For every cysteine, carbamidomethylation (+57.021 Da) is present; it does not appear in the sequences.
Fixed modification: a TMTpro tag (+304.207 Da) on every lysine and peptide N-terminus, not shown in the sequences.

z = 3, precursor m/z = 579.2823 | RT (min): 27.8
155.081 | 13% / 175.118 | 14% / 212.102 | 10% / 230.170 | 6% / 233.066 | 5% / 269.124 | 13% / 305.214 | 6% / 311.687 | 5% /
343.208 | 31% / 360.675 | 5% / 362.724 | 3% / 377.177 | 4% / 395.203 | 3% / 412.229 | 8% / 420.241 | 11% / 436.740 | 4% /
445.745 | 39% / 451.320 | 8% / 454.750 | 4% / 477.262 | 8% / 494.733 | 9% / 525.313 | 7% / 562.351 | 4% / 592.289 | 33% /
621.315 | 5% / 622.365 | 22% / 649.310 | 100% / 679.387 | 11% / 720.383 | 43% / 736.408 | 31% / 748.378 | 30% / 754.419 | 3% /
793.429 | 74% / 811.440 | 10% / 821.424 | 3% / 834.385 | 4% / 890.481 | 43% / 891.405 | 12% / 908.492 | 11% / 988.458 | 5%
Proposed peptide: DGDGVPGGGPLS(ph)PAR (confidence 99%)
Error: -0.7 ppm | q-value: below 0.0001 | Residues whose order the peaks leave open: P10-S12, P13-A14
Matched peaks: 649.310 b4, 793.429 y9-H3PO4, 890.481 y10-H3PO4, 720.383 a5, 445.745 y10-H3PO4(2+), 592.289 b3, 343.208 y3, 736.408 y8-H3PO4, 748.378 b5, 622.365 y6-H3PO4, 175.118 y1, 269.124 int(PGGG), 155.081 int(PG), 891.405 y9, 679.387 y7-H3PO4, 420.241 b1, 212.102 int(PGG), 494.733 y10(2+), 412.229 y4-H3PO4, 477.262 b2, 525.313 y5-H3PO4, 305.214 intact tag, 988.458 y10, 311.687 y6-H3PO4(2+), 360.675 y6(2+), 621.315 a4, 834.385 y8

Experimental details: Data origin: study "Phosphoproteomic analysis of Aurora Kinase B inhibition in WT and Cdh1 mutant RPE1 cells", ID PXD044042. Biological source: Homo sapiens. The study asks how inhibition of Aurora kinase B with barasertib changes protein phosphorylation in wild-type and Cdh1 mutant RPE1 cells. Conditions were multiplexed with TMT16 labelling, and phosphopeptides were enriched and analysed; both runs hold the pooled labelled mix. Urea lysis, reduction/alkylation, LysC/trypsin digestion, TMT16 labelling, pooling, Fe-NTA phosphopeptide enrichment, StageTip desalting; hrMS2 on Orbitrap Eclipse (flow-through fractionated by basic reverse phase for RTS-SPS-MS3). Conditions of this sample: strain: RPE1; material: cells; tmt mix: wild type and Cdh1 mutant, barasertib and untreated. The protease used was trypsin. Instrument and fragmentation method: Orbitrap Eclipse, HCD.